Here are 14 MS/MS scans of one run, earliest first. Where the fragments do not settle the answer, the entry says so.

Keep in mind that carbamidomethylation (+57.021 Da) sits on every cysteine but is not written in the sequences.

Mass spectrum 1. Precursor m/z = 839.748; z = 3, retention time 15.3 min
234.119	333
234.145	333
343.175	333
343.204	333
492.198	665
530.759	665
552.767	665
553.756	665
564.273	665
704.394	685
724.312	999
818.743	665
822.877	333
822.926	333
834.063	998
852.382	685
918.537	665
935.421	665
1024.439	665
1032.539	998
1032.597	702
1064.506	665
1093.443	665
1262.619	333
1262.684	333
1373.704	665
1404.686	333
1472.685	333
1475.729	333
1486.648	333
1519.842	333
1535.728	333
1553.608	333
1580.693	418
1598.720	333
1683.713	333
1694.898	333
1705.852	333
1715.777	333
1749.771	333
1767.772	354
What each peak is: y2 234.145, y6 704.394, y8 918.537, b6 724.312, b7 852.382, y12-NH3 1373.704, b8-CH4SO 935.421, b14-NH3 1683.713, parent-NH3 3+ 834.063
ID: ITEQDHQM[+15.9949]KQTENTLNDLKSK [highly likely, 90%]
Modified residues: oxidation on M8 | Elemental formula: C103H173N31O40S | Residues the ladder does not order: I1-H6, M8-N13, T14-L15, N16-K19, S20-K21

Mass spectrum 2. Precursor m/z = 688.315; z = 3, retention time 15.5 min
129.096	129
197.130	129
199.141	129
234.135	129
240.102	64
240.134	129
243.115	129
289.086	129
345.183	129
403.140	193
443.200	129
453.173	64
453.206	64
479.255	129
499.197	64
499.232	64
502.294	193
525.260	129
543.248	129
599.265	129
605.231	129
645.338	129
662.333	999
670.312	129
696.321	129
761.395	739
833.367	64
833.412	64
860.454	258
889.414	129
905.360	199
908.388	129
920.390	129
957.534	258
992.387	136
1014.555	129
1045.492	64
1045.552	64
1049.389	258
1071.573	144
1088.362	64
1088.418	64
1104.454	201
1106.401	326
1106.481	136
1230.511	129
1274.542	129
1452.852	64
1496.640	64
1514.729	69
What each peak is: y5 502.294, y6 662.333, y7 761.395, y8 860.454, y9 957.534, y9 2+ 479.255, y10 1014.555, y11 1071.573, b6 605.231, b9 2+ 453.173, b10 992.387, b11 1049.389, b12 1106.401, b12-H2O 1088.418, internal CGGQ 403.140
ID: GGKDSCQGDSGGPVVCGGQLK [highly likely, 90%]
Modified residues: only the fixed ones | Elemental formula: C81H135N27O32S2 | Residues the ladder does not order: G1-C6, Q7-D9, G17-K21

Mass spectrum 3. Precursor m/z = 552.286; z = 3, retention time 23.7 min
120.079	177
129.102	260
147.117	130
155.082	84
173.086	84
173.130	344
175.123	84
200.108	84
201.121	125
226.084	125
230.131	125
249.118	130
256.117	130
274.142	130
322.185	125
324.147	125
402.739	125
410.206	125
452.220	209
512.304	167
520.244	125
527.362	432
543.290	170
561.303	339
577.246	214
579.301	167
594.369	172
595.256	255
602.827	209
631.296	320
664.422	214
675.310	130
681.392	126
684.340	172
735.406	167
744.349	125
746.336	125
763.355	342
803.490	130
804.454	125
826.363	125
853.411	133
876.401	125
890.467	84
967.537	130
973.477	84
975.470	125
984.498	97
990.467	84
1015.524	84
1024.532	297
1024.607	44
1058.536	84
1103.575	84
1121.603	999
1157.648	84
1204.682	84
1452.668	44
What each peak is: y5 527.362, y6 664.422, y9 967.537, y10 1024.532, y11 1121.603, y11 2+ 561.303, y13 2+ 684.340, b2 201.121, y1-H2O 129.102, y11-H2O 1103.575, a2 173.130, internal SSV 274.142
ID: LSSVM[+15.9949]PGDSTHPALVK [highly likely, 90%]
Modified residues: oxidation on M5 | Elemental formula: C71H119N19O24S | Residues the ladder does not order: L1-S2, V4-M5, D8-T10, P12-K16

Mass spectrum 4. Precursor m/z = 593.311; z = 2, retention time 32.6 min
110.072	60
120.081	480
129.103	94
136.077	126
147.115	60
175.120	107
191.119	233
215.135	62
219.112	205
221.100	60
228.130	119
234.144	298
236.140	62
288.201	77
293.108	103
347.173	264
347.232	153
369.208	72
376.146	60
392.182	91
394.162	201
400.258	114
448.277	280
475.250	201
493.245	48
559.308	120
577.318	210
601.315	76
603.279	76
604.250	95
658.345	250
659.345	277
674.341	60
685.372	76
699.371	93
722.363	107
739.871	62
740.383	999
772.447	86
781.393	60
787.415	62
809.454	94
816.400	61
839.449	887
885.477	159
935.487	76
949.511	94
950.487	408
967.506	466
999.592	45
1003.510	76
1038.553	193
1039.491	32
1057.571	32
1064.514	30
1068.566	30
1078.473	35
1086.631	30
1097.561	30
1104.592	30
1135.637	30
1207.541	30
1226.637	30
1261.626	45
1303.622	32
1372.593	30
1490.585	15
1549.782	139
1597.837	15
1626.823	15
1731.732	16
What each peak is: y1 147.115, y2 234.144, y3 347.232, y4 448.277, y5 577.318, y6 740.383, y7 839.449, y8 967.506, y9 1038.553, b2 219.112, b3 347.173, b9 1039.491, y1-H2O 129.103, y5-H2O 559.308, y6-H2O 722.363, y8-H2O 949.511, y8-NH3 950.487, y8-H2O 2+ 475.250, a2 191.119, internal VYE 392.182, internal YET 394.162, imm(F) 120.081, imm(Y) 136.077
ID: FAQVYETISK [almost certain, 99%]
Modified residues: none | Elemental formula: C55H84N12O17 | Residues the ladder does not order: none

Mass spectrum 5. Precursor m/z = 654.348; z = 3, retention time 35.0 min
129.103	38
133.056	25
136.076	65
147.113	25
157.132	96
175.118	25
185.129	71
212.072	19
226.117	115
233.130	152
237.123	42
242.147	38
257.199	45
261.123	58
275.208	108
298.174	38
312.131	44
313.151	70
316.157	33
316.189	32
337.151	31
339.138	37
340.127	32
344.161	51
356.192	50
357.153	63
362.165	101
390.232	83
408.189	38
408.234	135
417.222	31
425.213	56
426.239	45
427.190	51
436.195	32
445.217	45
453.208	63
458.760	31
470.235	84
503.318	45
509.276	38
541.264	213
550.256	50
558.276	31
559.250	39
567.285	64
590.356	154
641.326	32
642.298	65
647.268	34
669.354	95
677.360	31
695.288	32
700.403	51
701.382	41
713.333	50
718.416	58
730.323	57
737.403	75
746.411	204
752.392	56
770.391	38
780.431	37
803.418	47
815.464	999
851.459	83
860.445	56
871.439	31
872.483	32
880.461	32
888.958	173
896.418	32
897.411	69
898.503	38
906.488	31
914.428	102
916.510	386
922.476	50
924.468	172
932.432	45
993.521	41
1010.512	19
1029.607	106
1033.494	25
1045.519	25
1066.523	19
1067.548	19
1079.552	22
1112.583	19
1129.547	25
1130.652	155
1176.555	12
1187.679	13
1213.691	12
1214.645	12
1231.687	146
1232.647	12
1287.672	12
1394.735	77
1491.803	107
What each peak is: y1 147.113, y2 275.208, y3 390.232, y4 503.318, y5 590.356, y6 718.416, y7 815.464, y7 2+ 408.234, y8 916.510, y8 2+ 458.760, y9 1029.607, y10 1130.652, y11 1231.687, y12 1394.735, y13 1491.803, y13 2+ 746.411, y14 2+ 803.418, y15 2+ 860.445, y16 2+ 888.958, y17 2+ 924.468, b2 185.129, b3 242.147, b4 356.192, b5 470.235, b6 567.285, b9 932.432, b10 1045.519, y1-H2O 129.103, y6-H2O 700.403, y6-NH3 701.382, y8-H2O 898.503, y11-H2O 1213.691, y11-NH3 1214.645, y13-H2O 2+ 737.403, y15-H2O 2+ 851.459, y16-NH3 2+ 880.461, b5-NH3 453.208, b6-NH3 550.256, b7-NH3 713.333, b9-H2O 914.428, b11-NH3 1129.547, a2 157.132, internal PQ 226.117, internal PY-CO 233.130, internal PY 261.123, internal PQS 313.151, internal AGNN 357.153, internal PQSID 541.264, internal PQSIDK 669.354, imm(Y) 136.076
ID: LAGNNPYTTITPQSIDKK [almost certain, 99%]
Modified residues: none | Elemental formula: C86H141N23O29 | Residues the ladder does not order: none

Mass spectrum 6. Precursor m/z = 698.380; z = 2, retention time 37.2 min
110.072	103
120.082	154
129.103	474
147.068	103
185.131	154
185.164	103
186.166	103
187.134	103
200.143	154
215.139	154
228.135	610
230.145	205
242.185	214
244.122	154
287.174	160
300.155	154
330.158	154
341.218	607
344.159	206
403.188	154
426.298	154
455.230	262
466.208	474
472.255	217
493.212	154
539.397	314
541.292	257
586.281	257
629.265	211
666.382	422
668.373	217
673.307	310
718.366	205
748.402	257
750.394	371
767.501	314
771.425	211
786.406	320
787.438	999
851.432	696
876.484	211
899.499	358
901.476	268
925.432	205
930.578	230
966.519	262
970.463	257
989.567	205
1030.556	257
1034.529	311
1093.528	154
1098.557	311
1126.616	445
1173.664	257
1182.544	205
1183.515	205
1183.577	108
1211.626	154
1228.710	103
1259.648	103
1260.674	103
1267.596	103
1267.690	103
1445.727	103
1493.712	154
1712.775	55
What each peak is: y4 466.208, y5 629.265, y8 970.463, y9 1098.557, y10 1211.626, b2 185.131, b5 539.397, b7 767.501, b8 930.578, y3-CH4SO 287.174
ID: AIIKLEVYDKM[+15.9949]G [highly likely, 90%]
Modified residues: oxidation on M11 | Elemental formula: C63H106N14O19S | Residues the ladder does not order: A1-I2, E6-V7, D9-G12

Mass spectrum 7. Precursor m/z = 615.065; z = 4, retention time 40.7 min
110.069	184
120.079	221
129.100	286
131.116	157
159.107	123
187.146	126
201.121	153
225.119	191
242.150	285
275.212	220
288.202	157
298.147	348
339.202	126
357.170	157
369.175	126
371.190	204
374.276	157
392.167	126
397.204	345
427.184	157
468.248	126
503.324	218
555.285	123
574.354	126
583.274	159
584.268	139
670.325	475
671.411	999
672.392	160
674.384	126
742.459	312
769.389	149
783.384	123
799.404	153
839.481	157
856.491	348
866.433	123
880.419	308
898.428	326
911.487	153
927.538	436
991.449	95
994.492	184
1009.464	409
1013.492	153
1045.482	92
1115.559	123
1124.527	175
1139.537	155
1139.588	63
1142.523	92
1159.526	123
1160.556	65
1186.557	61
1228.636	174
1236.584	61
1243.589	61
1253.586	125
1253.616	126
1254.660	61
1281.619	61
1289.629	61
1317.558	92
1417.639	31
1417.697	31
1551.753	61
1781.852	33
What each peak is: y2 275.212, y3 374.276, y4 503.324, y5 574.354, y6 671.411, y7 742.459, y8 856.491, y9 927.538, y18 2+ 994.492, b2 242.150, b3 371.190, b10 1139.588, b2-NH3 225.119, internal APAE 369.175, internal PFM[+15.9949] 392.167, imm(F) 120.079
ID: LQEVSPDRVDPFM[+15.9949]ANAPAEVKK [almost certain, 99%]
Modified residues: oxidation on M13 | Elemental formula: C107H173N29O35S | Residues the ladder does not order: L1-Q2, S5-D10, P11-M13

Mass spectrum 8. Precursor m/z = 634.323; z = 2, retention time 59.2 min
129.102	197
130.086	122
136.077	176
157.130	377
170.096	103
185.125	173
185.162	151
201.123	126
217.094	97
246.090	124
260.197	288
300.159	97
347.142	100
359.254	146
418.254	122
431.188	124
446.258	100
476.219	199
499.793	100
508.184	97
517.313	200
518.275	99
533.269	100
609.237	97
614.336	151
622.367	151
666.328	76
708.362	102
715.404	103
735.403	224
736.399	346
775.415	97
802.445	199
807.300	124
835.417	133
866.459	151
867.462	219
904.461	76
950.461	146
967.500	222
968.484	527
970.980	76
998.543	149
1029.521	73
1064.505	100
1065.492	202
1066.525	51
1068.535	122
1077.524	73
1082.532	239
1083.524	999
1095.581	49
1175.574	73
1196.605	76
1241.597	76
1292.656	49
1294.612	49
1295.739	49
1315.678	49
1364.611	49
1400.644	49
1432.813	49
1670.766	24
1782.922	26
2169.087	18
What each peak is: y2 260.197, y6 735.403, y7 866.459, y8 967.500, y9 1082.532, b2 185.125, b3 300.159, y1-H2O 129.102, y1-NH3 130.086, y8-NH3 950.461, y9-H2O 1064.505, y9-NH3 1065.492, internal TMN 347.142, internal NFDV 476.219, y7 isotope 867.462
ID: ALDTMNFDVIK with an M+1 precursor [highly likely, 85%]
Modified residues: none | Elemental formula: C56H91N13O18S | Residues the ladder does not order: A1-L2, N6-V9, I10-K11

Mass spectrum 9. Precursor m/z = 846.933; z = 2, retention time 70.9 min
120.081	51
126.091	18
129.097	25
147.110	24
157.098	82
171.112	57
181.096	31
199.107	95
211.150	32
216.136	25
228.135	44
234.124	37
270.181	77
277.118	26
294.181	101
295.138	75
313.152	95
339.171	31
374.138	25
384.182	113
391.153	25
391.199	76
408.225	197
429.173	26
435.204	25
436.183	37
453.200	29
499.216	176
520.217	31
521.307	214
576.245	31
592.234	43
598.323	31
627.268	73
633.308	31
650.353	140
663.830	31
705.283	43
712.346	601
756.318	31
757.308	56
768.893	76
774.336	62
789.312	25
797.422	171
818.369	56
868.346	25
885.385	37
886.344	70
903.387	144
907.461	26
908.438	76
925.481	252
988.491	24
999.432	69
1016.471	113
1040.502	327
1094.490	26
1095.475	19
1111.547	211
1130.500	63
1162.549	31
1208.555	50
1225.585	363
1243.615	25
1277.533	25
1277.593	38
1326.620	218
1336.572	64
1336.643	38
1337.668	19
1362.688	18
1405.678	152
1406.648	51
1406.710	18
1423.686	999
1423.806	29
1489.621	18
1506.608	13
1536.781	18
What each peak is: y1 147.110, y2 294.181, y3 408.225, y4 521.307, y5 650.353, y6 797.422, y7 925.481, y8 1040.502, y9 1111.547, y10 1225.585, y11 1326.620, y11 2+ 663.830, y12 1423.686, y12 2+ 712.346, y13 1536.781, y13 2+ 768.893, b2 157.098, b3 270.181, y3-NH3 391.199, y7-H2O 907.461, y7-NH3 908.438, y10-NH3 1208.555, y12-H2O 1405.678, y12-NH3 1406.648, internal PT-CO 171.112, internal PT-H2O 181.096, internal PT 199.107, internal IN 228.135, internal FE 277.118, internal PTN 313.152, internal NADQ 429.173, internal PTNAD 499.216, imm(F) 120.081
ID: GVIPTNADQFEINFK [almost certain, 99%]
Modified residues: none | Elemental formula: C77H117N19O24 | Residues the ladder does not order: G1-V2

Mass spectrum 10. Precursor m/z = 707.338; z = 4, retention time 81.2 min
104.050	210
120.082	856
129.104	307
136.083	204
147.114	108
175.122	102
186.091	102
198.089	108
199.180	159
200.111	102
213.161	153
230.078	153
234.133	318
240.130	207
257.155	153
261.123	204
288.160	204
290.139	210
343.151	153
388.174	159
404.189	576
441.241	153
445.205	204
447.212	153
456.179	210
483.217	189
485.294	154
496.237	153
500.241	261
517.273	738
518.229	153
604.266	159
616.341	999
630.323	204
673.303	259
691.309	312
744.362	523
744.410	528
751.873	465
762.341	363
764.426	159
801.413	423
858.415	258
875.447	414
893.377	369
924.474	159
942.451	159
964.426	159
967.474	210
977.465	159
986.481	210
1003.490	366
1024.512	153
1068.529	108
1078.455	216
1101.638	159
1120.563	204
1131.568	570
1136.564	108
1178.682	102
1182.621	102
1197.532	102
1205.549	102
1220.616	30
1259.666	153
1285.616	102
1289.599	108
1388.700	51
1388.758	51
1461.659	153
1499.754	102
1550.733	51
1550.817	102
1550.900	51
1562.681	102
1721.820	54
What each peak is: y1 175.122, y3 404.189, y4 517.273, y5 616.341, y6 744.410, y7 875.447, y8 1003.490, y9 1131.568, y10 1259.666, y10 2+ 630.323, y11 1388.700, y12 2+ 751.873, y13 2+ 801.413, y16 2+ 967.474, y18 2+ 1068.529, y22 2+ 1285.616, b8 691.309, b9 762.341, b10 893.377, b11 964.426, b12 1078.455, y4-NH3 500.241, y7-NH3 858.415, y8-NH3 986.481, b8-H2O 673.303, internal VL 213.161, internal ND 230.078, imm(F) 120.082
ID: AGAGSFAEAMANFVNEKQQMQVLNDR [almost certain, 99%]
Modified residues: none | Elemental formula: C119H188N36O40S2 | Residues the ladder does not order: A1-G4, S5-E8, N24-D25

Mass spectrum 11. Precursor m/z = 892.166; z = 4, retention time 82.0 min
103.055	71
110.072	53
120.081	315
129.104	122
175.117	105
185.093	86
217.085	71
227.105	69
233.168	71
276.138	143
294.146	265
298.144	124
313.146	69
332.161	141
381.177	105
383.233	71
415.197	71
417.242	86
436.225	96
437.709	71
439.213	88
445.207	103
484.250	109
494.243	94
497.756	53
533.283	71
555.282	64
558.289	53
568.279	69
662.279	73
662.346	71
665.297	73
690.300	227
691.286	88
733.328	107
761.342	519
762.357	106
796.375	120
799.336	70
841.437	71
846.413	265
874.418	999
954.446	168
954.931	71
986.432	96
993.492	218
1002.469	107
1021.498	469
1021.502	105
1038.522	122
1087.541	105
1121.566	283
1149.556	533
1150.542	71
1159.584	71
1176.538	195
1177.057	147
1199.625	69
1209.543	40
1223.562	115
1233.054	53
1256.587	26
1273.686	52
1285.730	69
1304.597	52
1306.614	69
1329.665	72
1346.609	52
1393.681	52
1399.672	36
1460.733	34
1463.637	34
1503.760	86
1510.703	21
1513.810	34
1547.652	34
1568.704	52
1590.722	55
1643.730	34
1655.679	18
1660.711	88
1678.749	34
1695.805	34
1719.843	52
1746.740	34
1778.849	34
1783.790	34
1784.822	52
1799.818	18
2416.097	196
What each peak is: y1 175.117, y9 1149.556, y14 1799.818, y22 2+ 1346.609, y25 3+ 1002.469, b6 690.300, b7 761.342, b8 874.418, b15 1695.805, b15-NH3 1678.749, internal ISM 332.161, imm(H) 110.072, imm(F) 120.081
ID: QISMTEALNRDDIHAAFICTENTNHEEHIR [more likely than not, 80%]

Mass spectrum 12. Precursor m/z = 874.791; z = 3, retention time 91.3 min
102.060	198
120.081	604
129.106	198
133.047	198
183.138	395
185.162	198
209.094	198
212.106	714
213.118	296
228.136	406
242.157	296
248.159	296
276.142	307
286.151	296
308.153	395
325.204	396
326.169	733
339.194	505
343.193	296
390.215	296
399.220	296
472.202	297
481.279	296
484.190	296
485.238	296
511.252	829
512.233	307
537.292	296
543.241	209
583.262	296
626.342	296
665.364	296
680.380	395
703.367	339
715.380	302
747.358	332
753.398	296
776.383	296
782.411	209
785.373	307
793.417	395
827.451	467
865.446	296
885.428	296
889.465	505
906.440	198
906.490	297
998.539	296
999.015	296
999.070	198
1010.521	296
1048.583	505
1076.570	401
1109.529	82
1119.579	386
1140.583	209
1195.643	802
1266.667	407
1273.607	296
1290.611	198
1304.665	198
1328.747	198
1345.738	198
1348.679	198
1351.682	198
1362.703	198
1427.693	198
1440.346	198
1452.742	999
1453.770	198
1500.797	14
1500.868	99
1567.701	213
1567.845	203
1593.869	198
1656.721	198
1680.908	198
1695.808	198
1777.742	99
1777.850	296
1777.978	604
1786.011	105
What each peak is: y5 665.364, y6 793.417, y7 906.490, y9 1048.583, y10 1195.643, y11 1266.667, y13 1452.742, y16 2+ 889.465, y20 2+ 1076.570, y21 2+ 1140.583, b3 343.193, b14 1427.693, y6-NH3 776.383, b2-H2O 212.106, b3-NH3 326.169, b5-NH3 511.252, b7-H2O 680.380, b8-H2O 827.451, internal GVA 228.136, internal PLDGE 512.233, imm(F) 120.081
ID: QTLQGVAFPLDGEAFAAIQQFKDK [highly likely, 90%]
Modified residues: none | Elemental formula: C120H184N30O36 | Residues the ladder does not order: Q1-L3, G5-F8, P9-D11, G12-E13, Q20-K24

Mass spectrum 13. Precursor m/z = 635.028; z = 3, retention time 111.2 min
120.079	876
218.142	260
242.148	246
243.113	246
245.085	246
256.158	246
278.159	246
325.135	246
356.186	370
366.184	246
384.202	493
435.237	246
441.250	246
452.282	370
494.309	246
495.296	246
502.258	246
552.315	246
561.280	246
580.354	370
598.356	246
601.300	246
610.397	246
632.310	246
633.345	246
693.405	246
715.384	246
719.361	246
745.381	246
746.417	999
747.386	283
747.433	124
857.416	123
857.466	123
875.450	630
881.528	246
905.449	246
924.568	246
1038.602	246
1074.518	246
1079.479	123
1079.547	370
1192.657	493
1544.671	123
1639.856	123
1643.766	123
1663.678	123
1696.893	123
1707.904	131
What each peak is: y5 633.345, y6 746.417, y7 875.450, y9 1079.547, y10 1192.657, b6 598.356, y7-H2O 857.466, b6-H2O 580.354, imm(F) 120.079
ID: AALQITLLGFEINQIMK [highly likely, 90%]
Modified residues: none | Elemental formula: C87H147N21O24S | Residues the ladder does not order: A1-T6, G9-F10, N13-K17

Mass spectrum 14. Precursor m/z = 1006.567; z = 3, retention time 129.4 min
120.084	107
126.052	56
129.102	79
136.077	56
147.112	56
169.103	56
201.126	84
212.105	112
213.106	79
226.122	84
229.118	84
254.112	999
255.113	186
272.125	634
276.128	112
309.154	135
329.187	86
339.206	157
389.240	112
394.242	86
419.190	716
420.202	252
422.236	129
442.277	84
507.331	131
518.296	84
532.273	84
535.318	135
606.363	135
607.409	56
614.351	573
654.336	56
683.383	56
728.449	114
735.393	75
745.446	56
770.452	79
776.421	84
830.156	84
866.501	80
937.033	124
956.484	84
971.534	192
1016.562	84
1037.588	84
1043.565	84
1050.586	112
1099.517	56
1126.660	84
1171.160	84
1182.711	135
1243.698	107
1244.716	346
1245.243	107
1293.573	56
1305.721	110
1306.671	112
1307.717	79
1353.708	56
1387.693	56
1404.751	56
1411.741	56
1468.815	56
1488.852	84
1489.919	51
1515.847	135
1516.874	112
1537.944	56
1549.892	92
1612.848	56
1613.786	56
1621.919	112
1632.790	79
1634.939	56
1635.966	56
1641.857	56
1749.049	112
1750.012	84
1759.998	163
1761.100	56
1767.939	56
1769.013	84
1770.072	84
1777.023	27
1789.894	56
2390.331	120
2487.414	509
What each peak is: y1 147.112, y3 389.240, y5 614.351, y13 1549.892, y22 2+ 1243.698, b2 272.125, b3 419.190, b4 532.273, b13 1468.815, y1-H2O 129.102, b2-H2O 254.112, internal PPN 309.154, internal LPPN 422.236, internal PPNLL 535.318, internal PPNLLA 606.363, imm(F) 120.084
ID: [+42.0106]-TQFLPPNLLALFAPRDPIPFLPQLEK [highly likely, 90%]
Modified residues: acetylation on the N-terminus | Elemental formula: C146H225N33O36 | Residues the ladder does not order: T1-Q2, P5-A13, P14-L21, P22-Q23, L24-E25

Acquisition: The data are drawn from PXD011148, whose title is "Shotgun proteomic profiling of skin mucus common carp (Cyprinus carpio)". Origin (species): Cyprinus carpio. Recorded for this sample: material: skin mucus; treatment: Ichthyophthirius multifiliis exposure by cohabitation; time: 1 day post-exposure; group: exposed 1 day. Digestion protease: trypsin. Note that the instrument was TripleTOF 5600.